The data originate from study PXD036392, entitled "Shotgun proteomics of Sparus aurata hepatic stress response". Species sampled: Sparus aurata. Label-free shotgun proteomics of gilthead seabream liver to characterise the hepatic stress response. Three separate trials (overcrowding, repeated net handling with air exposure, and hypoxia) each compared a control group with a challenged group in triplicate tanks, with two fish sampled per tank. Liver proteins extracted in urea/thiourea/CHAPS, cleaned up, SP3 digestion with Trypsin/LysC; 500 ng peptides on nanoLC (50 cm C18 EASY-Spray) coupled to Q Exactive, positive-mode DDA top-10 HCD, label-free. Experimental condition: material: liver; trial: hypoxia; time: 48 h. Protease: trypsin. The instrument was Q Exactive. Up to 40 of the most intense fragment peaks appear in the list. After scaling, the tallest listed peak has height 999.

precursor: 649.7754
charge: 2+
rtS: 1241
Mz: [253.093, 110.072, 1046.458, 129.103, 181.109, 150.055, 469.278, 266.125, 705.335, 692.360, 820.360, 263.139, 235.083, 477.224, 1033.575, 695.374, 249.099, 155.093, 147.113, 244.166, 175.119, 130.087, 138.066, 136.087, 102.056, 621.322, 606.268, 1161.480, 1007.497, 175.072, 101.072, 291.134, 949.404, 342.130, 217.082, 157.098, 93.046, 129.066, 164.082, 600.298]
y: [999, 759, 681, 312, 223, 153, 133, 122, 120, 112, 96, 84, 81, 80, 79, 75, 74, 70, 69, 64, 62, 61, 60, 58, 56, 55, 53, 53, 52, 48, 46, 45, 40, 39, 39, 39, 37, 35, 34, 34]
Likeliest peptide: HDPEDVEAAC(+57.02)R - near certain, 99%
Monoisotopic mass: 1297.5357 Da; Mass error: +0.4 ppm; Source protein: alcohol dehydrogenase (NADP(+)) (akr1a1a, A0A671VS04); Position in protein: 85-95; Protein's organism: Sparus aurata; Neutral mass: 1297.536 Da; Order taken from the database: A8-C10
Fragment ions:
- 253.093: b2
- 110.072: immonium H
- 1046.458: y9
- 705.335: y6
- 820.360: y7
- 235.083: b2-H2O
- 477.224: y4
- 175.119: y1
- 102.056: immonium E
- 606.268: y5
- 1161.480: y10
- 949.404: y8
- 342.130: int. DPE